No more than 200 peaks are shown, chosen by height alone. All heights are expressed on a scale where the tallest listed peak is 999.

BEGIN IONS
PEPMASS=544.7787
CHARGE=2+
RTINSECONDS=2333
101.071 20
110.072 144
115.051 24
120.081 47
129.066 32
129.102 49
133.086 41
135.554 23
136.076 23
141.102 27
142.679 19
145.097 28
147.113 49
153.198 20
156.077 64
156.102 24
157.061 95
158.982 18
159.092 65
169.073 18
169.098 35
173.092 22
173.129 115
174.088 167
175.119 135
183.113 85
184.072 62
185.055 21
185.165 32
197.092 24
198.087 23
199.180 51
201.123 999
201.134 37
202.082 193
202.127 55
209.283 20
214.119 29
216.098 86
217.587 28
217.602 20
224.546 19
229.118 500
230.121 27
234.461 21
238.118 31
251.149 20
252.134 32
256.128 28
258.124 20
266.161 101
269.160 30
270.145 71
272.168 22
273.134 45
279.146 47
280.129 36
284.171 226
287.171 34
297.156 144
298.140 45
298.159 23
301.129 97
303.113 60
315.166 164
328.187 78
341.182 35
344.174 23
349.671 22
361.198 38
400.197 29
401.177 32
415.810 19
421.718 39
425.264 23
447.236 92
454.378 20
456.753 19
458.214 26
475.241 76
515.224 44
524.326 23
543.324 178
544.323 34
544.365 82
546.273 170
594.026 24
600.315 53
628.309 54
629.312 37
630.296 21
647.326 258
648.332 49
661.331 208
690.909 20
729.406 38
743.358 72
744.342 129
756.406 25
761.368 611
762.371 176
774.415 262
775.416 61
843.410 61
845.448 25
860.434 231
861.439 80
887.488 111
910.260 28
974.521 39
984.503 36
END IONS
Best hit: DLVNTANWR
Assignment confidence: 99%
PTMs: none | Calculated monoisotopic mass: 1087.5411 Da | Precursor mass error: +1.6 ppm | Share of listed intensity explained: 51% | Cleavages seen: 6 of 8 | Species: Homo sapiens | Observed mass: 1087.543 Da
Peak assignments:
mz,ion
145.10,int TA-CO
159.09,immonium W
173.09,int TA
175.12,y1
198.09,int NT-H2O
201.12,a2
202.13,a2 iso1
214.12,int VN
216.10,int NT
229.12,b2
230.12,b2 iso1
273.13,int NW-CO
297.16,int VNT-H2O
298.16,int VNT-H2O iso1
301.13,int NW
315.17,int VNT
328.19,b3
344.17,y2-NH3
361.20,y2
401.18,int NTAN
421.72,y7-H2O²⁺
458.21,y3-NH3
475.24,y3
630.30,y5-NH3
647.33,y5
648.33,y5 iso1
743.36,y6-H2O
744.34,y6-NH3
761.37,y6
762.37,y6 iso1
843.41,y7-NH3
860.43,y7
861.44,y7 iso1

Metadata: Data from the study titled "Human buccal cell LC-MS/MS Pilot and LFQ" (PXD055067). organism=Homo sapiens. The sample: material: buccal epithelial cells; clinical group: schizophrenia. The peptides come from proteins digested with trypsin. Tandem mass spectra were obtained on Q Exactive HF-X by means of HCD fragmentation.